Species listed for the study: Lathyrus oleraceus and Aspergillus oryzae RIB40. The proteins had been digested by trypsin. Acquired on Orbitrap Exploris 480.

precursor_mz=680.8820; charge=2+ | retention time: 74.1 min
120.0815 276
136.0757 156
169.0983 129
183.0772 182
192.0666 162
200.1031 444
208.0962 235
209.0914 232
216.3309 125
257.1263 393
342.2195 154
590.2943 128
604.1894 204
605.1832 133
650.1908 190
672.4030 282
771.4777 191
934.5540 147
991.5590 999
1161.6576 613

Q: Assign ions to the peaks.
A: 672.4030 (y6), 771.4777 (y7 +V), 934.5540 (y8 +Y), 991.5590 (y9 +G), 1161.6576 (y11 +GI), 200.1031 (b2 +AQ), 257.1263 (b3 +G), 590.2943 (b6 +IGY), 183.0772 (b2-NH3), 136.0757 (imm. Y)

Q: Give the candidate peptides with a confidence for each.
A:
1) AQGIGYVLELAAR, very strong